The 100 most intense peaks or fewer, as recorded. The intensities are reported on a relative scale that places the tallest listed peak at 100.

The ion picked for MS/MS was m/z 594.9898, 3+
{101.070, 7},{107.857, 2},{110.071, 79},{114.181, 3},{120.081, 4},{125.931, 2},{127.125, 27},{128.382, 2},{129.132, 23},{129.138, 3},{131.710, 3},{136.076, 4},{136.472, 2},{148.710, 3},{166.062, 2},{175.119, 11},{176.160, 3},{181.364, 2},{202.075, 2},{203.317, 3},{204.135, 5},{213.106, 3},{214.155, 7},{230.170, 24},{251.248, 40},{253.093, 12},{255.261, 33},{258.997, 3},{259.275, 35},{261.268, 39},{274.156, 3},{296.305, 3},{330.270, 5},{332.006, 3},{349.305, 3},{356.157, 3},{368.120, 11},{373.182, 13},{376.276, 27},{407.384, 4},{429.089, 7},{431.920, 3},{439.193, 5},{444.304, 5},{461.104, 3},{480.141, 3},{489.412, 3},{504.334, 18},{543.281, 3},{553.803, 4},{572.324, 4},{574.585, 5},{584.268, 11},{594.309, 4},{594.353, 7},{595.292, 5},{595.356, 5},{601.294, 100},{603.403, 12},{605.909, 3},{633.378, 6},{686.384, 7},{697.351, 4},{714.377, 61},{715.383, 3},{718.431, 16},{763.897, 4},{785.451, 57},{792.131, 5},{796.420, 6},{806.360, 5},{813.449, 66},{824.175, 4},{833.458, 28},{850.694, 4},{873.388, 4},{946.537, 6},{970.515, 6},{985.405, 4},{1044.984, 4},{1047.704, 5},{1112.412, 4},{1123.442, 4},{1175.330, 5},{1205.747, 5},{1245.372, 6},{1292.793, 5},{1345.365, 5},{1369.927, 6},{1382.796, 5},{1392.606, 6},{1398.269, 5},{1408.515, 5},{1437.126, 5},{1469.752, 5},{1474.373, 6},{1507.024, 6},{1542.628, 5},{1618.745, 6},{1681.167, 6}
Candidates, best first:
1) RTDIDLVHDDVQK[TMT6plex] | 0.99
Formula: C73[13C]4H128N21[15N]O26; Precursor mass error: +0.1 ppm; Bond coverage: 9 of 12; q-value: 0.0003; Protein: Tektin (MGAL_10B025588, A0A8B6GPN2); Residues: 122-134; Species: Mytilus galloprovincialis; Precursor neutral mass: 1781.948 Da; Order taken from the database: R1-D3, I4-D5
Explained peaks: 101.070 = immonium Q, 110.071 = immonium H, 127.125 = tag reporter, 129.132 = tag reporter, 129.138 = tag reporter, 230.170 = tag ion, 253.093 = internal-HD, 356.157 = b3-NH3+, 368.120 = internal-HDD, 373.182 = b3+, 376.276 = y1+, 504.334 = y2+, 584.268 = b5-NH3+, 601.294 = b5+, 603.403 = y3+, 686.384 = a6+, 697.351 = b6-NH3+, 714.377 = b6+, 715.383 = b6+ isotope, 718.431 = y4+, 785.451 = a7+, 796.420 = b7-NH3+, 813.449 = b7+, 833.458 = y5+, 970.515 = y6+

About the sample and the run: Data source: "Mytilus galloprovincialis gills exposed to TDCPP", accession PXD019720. Sampled organism(s): Mytilus galloprovincialis. The sample: run type: fraction series; material: gills; mixed conditions: control, solvent control (acetone) and TDCPP 10 µg/L at 7 and 28 days; extract: high pH reversed-phase peptide fraction; fraction: fraction 1. Digested with trypsin. Acquisition was done on LTQ Orbitrap Elite.